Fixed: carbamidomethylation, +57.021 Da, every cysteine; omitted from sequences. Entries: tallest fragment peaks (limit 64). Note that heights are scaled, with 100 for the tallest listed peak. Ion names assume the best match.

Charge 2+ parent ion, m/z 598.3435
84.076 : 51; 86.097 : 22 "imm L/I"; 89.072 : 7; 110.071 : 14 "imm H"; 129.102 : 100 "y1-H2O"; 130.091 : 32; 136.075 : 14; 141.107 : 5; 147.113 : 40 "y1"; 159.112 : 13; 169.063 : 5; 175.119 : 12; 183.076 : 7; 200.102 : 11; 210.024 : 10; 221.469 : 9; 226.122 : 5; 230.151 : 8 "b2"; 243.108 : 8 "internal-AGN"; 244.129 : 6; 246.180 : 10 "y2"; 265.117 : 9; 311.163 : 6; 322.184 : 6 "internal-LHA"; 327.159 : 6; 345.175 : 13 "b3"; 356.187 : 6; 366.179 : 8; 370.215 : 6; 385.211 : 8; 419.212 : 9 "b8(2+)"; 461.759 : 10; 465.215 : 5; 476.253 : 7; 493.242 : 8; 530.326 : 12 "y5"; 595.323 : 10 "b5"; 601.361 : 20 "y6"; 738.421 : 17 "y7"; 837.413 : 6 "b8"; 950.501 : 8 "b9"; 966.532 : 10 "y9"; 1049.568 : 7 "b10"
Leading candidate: TKDLHAGNLVK
Chance of being right: 99%
Modified residues: none
Formula: C52H90N16O16
Calculated mass: 1194.6721 Da
Error: +0.3 ppm
Bonds covered: 8 of 10
Taxon: Streptococcus pneumoniae
Order not fixed by the main ion series: T1-K2, G7-N8

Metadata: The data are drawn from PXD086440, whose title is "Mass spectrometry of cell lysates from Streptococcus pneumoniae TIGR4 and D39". Organisms in this study: Streptococcus pneumoniae TIGR4 and Streptococcus pneumoniae D39. Sample details: strain: TIGR4; genotype: wild type; material: cell lysate; extract: size-exclusion fractions 4-5, >10 kDa, SDS-PAGE band. Proteins were cut into peptides with trypsin. Analysis was carried out on Q Exactive HF.